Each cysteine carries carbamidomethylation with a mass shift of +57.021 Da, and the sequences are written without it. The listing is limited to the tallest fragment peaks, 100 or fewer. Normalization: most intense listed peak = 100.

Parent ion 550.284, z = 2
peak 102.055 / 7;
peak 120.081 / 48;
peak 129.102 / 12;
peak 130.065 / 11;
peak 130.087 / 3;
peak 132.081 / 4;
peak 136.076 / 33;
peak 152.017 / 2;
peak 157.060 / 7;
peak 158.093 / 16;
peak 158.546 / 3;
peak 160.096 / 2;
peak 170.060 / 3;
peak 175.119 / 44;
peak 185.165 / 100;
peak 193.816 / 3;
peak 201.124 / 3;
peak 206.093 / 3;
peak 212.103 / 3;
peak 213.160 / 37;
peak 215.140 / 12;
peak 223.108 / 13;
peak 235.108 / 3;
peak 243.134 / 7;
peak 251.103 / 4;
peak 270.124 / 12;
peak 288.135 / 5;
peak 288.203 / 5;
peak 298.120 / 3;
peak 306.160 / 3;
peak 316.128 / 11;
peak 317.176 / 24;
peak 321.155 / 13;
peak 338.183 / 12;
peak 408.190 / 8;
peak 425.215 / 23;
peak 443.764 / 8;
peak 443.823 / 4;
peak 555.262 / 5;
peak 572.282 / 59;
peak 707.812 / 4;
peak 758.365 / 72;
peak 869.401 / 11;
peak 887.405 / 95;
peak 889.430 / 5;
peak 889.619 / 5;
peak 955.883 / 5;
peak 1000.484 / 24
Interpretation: VLEWFSYR
ID confidence: confident, 99%
Formula: C54H74N12O13
Matched intensity: 83%
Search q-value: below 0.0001
Source protein: Uncharacterized protein (FUT82_09005, A0A0B7GSV9)
Residues: 286-293
Neutral mass: 1098.553 Da
Fragment assignments: 175.119 y1+, 338.183 y2+, 425.215 y3+, 572.282 y4+, 758.365 y5+, 887.405 y6+, 1000.484 y7+, 213.160 b2+, 158.093 y1-NH3+, 321.155 y2-NH3+, 408.190 y3-NH3+, 555.262 y4-NH3+, 869.401 y6-H2O+, 185.165 a2+, 215.140 internal-LE-CO, 223.108 internal-SY-CO, 235.108 internal-FS, 243.134 internal-LE, 251.103 internal-SY, 288.135 internal-EW-CO, 298.120 internal-EW-H2O, 316.128 internal-EW, 102.055 imm E, 120.081 imm F, 136.076 imm Y

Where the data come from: Recorded for this sample: material: cell pellet. Enzymatic digestion was performed using trypsin. Note that the instrument was Q Exactive.